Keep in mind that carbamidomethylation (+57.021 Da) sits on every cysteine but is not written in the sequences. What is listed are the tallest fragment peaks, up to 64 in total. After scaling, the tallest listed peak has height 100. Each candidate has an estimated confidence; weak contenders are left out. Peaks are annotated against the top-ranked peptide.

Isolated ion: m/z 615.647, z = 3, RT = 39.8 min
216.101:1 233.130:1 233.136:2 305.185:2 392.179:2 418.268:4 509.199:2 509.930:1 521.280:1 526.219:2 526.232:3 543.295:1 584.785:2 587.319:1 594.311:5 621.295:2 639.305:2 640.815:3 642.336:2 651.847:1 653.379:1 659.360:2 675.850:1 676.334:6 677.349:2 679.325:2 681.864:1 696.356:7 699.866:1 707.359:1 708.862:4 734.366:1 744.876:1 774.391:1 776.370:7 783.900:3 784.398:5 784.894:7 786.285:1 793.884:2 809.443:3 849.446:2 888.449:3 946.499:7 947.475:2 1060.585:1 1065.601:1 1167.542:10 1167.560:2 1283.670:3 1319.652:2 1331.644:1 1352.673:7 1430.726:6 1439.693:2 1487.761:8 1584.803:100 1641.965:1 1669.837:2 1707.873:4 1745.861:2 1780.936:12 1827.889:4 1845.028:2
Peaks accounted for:
- 233.13: a2
- 305.19: y3
- 418.27: y4
- 526.23: b5-18
- 587.32: y10(2+)
- 594.31: precursor-64(3+)
- 642.34: y11-18(2+)
- 679.33: y6-17
- 696.36: y6
- 707.36: y12-17(2+)
- 783.90: y14-18(2+)
- 784.40: y14-17(2+)
- 784.89: y14-17(2+)+i
- 809.44: y7
- 849.45: y15(2+)
- 946.50: y8
- 1283.67: y11-18
- 1430.73: y12
- 1487.76: y13
- 1584.80: y14
Hits: {"M[Oxidation]LPGEQNLHIYDLASK": "99%"}
Modified residues: oxidation on M1
Molecular formula: C81H129N21O26S
Calculated monoisotopic mass: 1843.9138 Da
Matched intensity: 60%
Bonds covered: 10 of 15
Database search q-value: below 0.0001
Precursor neutral mass: 1843.919 Da
Residues the ladder does not order: E5-Q6, N7-L8, Y11-D12, A14-K16

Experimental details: The sample was sourced from Chryseobacterium nematophagum. Overnight culture supernatants were filtered and proteins precipitated with TCA, then digested with trypsin by FASP. Peptides were run by nanoLC on a C18 Aurora column coupled to a timsTOF HT in DDA-PASEF mode. Sample conditions: material: culture supernatant (secreted proteins); genotype: wild type; time: overnight culture; extract: TCA precipitation. The proteins were cleaved with trypsin. Instrument for these spectra: timsTOF HT.